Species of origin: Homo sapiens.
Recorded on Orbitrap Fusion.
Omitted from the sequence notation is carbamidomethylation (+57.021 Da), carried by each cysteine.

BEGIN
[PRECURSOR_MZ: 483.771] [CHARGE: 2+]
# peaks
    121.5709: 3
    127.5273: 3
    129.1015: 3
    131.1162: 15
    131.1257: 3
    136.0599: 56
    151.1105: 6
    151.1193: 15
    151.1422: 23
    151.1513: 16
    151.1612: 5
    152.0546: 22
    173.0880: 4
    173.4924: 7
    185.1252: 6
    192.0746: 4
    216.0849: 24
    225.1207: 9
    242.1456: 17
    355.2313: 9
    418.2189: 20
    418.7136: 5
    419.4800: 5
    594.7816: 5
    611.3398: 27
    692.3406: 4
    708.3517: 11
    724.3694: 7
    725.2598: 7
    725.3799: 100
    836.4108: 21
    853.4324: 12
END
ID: IQNGAQGIR[Label:13C(6)15N(4)] - 0.99
Elemental formula: C33[13C]6H69N11[15N]4O13
Cleavages seen: 5 of 8
Source protein: Heterogeneous nuclear ribonucleoprotein H (HNRNPH1, P31943)
Neutral mass: 965.527 Da
Order taken from the database: G4-Q6, G7-I8
What each peak is:
* 725.3799 = y7
* 611.3398 = y6
* 836.4108 = y8-NH3
* 242.1456 = b2
* 853.4324 = y8
* 708.3517 = y7-NH3
* 355.2313 = y3
* 225.1207 = b2-NH3
* 185.1252 = y1
* 418.7136 = y8-NH3++